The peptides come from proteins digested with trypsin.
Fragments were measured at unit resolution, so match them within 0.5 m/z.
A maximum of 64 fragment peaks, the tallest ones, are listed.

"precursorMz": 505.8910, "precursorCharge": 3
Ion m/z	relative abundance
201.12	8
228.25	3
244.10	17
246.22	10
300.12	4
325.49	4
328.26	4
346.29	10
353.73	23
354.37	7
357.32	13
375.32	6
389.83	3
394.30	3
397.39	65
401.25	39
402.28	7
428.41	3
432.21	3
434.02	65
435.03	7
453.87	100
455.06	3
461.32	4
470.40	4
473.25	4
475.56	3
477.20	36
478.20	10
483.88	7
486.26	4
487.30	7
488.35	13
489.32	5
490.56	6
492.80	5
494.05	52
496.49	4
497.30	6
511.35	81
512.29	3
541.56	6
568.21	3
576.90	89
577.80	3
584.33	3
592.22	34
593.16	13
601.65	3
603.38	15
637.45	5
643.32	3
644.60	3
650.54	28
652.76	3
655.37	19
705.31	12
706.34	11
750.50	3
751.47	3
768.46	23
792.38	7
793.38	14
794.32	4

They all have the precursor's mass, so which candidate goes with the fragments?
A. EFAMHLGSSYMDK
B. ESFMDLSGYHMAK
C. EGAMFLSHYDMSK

ESFMDLSGYHMAK, choice B. Matched ions (b and y): 3 for A, 12 for B and 3 for C.

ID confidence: 0.99
Assigned peaks:
201.12 y2-NH3
346.29 b3-H2O
353.73 y6 2+
397.39 y7 2+
434.02 y11 3+ or b8 2+
453.87 y8 2+
477.20 b4-H2O
478.20 b4-H2O isotope
486.26 y4
511.35 y9 2+
576.90 y10 2+
584.33 b10 2+
592.22 b5-H2O
593.16 b5-H2O isotope
650.54 y11 2+
705.31 b6-H2O
793.38 y7
794.32 y7 isotope